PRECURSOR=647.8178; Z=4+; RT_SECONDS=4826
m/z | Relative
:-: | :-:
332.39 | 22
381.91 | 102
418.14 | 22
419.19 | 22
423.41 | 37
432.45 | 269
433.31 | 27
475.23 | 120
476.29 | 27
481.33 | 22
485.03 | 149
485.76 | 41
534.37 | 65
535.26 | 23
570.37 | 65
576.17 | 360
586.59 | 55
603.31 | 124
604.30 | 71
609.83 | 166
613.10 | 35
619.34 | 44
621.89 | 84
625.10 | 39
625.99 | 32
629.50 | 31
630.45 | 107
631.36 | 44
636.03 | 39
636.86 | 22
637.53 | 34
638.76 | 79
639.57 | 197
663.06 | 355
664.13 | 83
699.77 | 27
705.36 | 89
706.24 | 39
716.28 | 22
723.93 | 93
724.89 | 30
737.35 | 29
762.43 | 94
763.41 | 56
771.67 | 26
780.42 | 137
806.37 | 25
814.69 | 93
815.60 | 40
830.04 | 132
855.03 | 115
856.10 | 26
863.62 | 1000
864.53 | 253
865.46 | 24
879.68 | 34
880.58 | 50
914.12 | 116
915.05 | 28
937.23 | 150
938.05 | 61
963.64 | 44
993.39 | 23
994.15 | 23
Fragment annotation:
ion	m/z
y(3)+ +QDR	418.14
y(4)+ +G	475.23
y(5)+ +Q	603.31
y(6)+ +I	716.28
y(15)++	863.62
y(15)+++	576.17
y(16)++ +T	914.12
y(16)+++	609.83
y(17)++ +V	963.64
b(5)+	534.37
b(7)+ +EV	762.43
b(7)++	381.91
b(8)++ +T	432.45
b(17)++	937.23
b(18)+++ or b(6)+	663.06
b(15)++ or y(14)++	814.69
y(4)+ M+1	476.29
b(5)+ M+1	535.26
b(7)+ M+1	763.41
Call: HSLPVEVTPSDSHQLMNIQGQDR (very high, 99%)
Share of listed intensity explained: 54%
Bond coverage: 8 of 22
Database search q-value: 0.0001
Precursor neutral mass: 2587.242 Da

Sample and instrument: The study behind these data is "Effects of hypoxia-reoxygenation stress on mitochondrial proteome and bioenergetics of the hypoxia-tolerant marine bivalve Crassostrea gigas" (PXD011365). The sample was obtained from Magallana gigas. Sample details: material: gill mitochondria; extract: phosphoprotein-enriched mitochondrial proteins. The sample was digested using trypsin. Precursor fragmentation: CID. Fragments were measured at unit resolution, so match them within 0.5 m/z.